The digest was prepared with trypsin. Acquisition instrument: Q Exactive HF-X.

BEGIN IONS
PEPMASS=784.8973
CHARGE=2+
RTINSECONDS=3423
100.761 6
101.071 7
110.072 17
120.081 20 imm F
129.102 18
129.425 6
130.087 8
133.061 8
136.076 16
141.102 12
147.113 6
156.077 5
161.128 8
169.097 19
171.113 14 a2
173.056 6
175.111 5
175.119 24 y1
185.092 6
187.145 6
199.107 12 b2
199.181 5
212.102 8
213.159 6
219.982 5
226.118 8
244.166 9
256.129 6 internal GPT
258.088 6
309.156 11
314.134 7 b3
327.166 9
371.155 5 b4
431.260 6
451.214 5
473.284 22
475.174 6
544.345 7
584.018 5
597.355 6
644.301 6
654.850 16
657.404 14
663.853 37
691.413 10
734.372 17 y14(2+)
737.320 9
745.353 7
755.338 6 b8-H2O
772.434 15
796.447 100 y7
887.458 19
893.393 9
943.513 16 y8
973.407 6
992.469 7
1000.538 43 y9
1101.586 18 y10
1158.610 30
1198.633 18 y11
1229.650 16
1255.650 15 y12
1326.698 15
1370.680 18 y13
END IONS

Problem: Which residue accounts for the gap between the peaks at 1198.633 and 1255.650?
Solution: Gap: 57.017 | Match: glycine (G) | Residue mass: 57.021

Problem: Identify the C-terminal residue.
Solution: It is arginine (R).

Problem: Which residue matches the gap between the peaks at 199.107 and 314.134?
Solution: The peaks are 115.027 apart, matching aspartate (D) with residue mass 115.027.

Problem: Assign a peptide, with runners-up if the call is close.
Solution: TPDGPTGFPPGLWAR (confidence 0.99)
Apparently also in the isolation window: AGLPAGTLDDAIGQLR [z=2] - y4 473.284, y6 657.404, y7 772.434, y8 887.458, y11 1158.610, y12 1229.650, y13 1326.698